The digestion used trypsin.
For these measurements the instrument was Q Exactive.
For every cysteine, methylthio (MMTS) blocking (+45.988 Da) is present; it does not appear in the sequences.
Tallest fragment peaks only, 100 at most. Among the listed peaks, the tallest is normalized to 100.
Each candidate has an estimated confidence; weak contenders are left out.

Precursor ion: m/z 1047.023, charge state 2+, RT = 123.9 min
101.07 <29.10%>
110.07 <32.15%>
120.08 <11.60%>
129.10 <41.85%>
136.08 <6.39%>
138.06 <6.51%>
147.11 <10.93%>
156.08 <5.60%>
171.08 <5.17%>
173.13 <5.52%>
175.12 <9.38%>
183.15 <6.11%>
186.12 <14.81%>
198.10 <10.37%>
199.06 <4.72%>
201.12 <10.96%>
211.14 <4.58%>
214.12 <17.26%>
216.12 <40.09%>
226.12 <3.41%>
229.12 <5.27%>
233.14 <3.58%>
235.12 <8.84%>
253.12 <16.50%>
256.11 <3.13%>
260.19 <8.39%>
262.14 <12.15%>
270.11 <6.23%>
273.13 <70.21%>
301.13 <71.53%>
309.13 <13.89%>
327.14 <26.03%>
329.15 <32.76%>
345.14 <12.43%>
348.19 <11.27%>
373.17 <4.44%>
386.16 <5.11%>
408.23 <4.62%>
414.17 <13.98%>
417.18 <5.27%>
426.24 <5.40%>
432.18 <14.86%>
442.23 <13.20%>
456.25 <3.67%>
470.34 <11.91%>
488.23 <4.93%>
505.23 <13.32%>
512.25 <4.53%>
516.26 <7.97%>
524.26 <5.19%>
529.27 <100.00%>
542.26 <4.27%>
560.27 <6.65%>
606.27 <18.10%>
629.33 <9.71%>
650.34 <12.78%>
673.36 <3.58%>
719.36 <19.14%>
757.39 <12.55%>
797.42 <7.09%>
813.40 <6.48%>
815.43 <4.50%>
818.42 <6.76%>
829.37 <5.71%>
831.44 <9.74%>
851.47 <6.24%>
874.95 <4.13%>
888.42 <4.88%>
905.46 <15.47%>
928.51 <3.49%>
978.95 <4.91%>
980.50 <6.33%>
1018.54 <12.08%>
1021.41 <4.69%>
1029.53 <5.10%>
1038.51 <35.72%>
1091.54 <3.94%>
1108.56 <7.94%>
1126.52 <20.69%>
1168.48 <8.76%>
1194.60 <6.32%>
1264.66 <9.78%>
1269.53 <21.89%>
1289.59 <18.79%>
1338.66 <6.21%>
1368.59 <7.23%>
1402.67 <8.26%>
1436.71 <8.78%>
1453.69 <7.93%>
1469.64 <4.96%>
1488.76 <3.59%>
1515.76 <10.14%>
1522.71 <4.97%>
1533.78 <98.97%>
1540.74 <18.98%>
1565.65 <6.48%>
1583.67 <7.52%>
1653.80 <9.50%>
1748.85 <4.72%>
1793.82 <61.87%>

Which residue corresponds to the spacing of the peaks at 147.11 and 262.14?
That is a gap of 115.03, so it matches aspartate (D) (residue mass 115.03).

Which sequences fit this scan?
#1 ESQSKPGDFVLSVLTNEDK [0.99]

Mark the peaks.
101.07 immonium Q | 120.08 immonium F | 147.11 y(1) | 262.14 y(2) | 270.11 int PGD | 345.14 b(3) | 373.17 y(3)-H2O | 417.18 int PGDF | 505.23 y(4) | 542.26 b(5)-H2O | 560.27 b(5) | 606.27 y(5) | 629.33 int PGDFVL | 719.36 y(6) | 818.42 y(7) | 829.37 b(8) | 831.44 y(15)^2 | 905.46 y(8) | 1018.54 y(9) | 1038.51 precursor-NH3^2 | 1515.76 y(14)-H2O | 1533.78 y(14)

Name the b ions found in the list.
b3, b5 and b8.

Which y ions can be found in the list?
y1, y2, y4, y5, y6, y7, y8, y9, y14 and y15.

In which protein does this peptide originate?
Tyrosine-protein phosphatase non-receptor type (LOC419429, A0A8V0ZLS3), residues 139 to 157 (shared; other genes: 1).